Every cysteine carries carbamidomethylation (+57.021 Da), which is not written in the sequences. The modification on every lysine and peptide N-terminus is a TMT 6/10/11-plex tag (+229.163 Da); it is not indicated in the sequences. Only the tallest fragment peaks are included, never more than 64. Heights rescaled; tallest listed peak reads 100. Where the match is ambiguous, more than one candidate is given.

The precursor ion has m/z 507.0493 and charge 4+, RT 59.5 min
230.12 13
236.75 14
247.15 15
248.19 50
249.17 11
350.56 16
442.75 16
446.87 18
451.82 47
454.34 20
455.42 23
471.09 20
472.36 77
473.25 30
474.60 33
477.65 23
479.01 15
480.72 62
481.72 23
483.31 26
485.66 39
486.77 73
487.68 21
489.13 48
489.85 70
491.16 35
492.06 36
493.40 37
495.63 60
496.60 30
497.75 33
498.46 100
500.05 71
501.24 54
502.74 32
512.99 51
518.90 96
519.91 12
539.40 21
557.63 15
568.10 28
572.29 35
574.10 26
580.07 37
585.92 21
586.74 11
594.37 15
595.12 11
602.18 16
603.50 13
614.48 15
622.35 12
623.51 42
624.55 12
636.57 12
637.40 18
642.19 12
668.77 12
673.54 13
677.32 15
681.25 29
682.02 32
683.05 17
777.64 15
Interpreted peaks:
472.36,y4
673.54,y6 +SN
642.19,y11^2
451.82,b7^3
777.64,b9^2 +SN
518.90,b9^3
502.74,precursor-H2O^4
473.25,y4 iso1
Peptide candidates:
  KRPHVFESNPSIR (prob. 85%)
Formula: C85[13C]8H151N25[15N]2O23
Matched intensity: 16%
Bonds covered: 3 of 12
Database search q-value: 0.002
Protein match: Nuclear respiratory factor 1 (NRF1, Q16656)
Position in protein: 92-104
Species: Homo sapiens
Observed mass: 2024.168 Da
Stretches of unproven order: K1-R2, P3-E7, S8-N9, P10-R13

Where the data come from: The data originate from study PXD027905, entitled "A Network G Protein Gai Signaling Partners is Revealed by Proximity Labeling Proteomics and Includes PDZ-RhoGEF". Species: Homo sapiens. Peptides were produced with trypsin as the protease. The peptide ions were fragmented by CID; the mass spectrometer was Orbitrap Fusion. Expect fragment mass errors of up to 0.5 m/z.